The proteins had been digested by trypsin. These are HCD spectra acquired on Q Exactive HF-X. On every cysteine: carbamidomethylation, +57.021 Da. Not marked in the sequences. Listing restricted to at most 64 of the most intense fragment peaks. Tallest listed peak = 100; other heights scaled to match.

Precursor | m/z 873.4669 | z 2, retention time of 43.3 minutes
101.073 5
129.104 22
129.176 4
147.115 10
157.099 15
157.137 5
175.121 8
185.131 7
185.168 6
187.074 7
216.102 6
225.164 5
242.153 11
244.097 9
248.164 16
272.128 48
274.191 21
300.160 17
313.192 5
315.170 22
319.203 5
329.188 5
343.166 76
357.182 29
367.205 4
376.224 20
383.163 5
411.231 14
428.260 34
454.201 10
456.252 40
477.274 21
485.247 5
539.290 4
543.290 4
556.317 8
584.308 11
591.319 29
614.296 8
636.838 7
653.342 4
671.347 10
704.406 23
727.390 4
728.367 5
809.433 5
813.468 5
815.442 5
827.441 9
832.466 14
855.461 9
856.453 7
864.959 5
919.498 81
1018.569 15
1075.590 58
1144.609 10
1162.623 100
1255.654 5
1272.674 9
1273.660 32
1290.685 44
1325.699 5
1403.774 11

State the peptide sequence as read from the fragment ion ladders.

Neutral mass 1744.919 Da (precursor m/z 873.4669, 2+).

y ladder (C-terminus first), start = water + proton (19.018):
y1 147.115: +128.097 = K
y2 248.164: +101.049 = T
y3 319.203: +71.039 = A
y4 376.224: +57.021 = G
y5 477.274: +101.050 = T
y6 591.319: +114.045 = N
y7 704.406: +113.087 = L/I
y8 832.466: +128.060 = Q
y9 919.498: +87.032 = S
y10 1018.569: +99.071 = V
y11 1075.590: +57.021 = G
y12 1162.623: +87.033 = S
y13 1290.685: +128.062 = Q
y14 1403.774: +113.089 = L/I
From the final y ion to the full peptide (MH+): 342.15 = an unassigned stretch

We read the b series from the N-terminus, starting from a proton (1.007):
b ion 157.099: +156.092 = a gap consistent with R, or G + V
b ion 272.128: +115.029 = D
b ion 343.166: +71.038 = A
b ion 456.252: +113.086 = L/I
b ion 584.308: +128.056 = Q
b ion 671.347: +87.039 = S
b ion 728.367: +57.020 = G
b ion 827.441: +99.074 = V

These singly charged ions give only part of the sequence: [156.092 Da]DALQSGVSQLNTGATK. L = Leu or Ile.

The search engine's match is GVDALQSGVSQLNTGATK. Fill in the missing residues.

- GV: calculated 156.090, observed 156.092
Total: 1744.896 Da calculated, 1744.919 Da from the precursor.

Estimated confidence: 99%
Marked peaks:
ion	m/z
y12+	1162.623
y9+	919.498
b4+	343.166
y11+	1075.590
b3+	272.128
y13+	1290.685
b5+	456.252
a5+	428.260
y13-NH3+	1273.660
y6+	591.319
y7+	704.406
a4+	315.170
a2+	129.104
y5+	477.274
y4+	376.224
internal-DAL	300.160
y2+	248.164
y10+	1018.569
b2+	157.099
y8+	832.466
y14+	1403.774
internal-LQ	242.153
b6+	584.308
y1+	147.115
b7+	671.347
y12-H2O+	1144.609
b9+	827.441
y13-H2O+	1272.674
a6+	556.317
internal-AL	185.131
y13-H2O++	636.838
internal-DA	187.074
internal-QS	216.102
internal-LQS	329.188
b8+	728.367
b9-H2O+	809.433
internal-ALQ	313.192
y8-NH3+	815.442
imm(Q)	101.073
internal-AL-CO	157.137
precursor-NH3++	864.959
y3+	319.203
b7-H2O+	653.342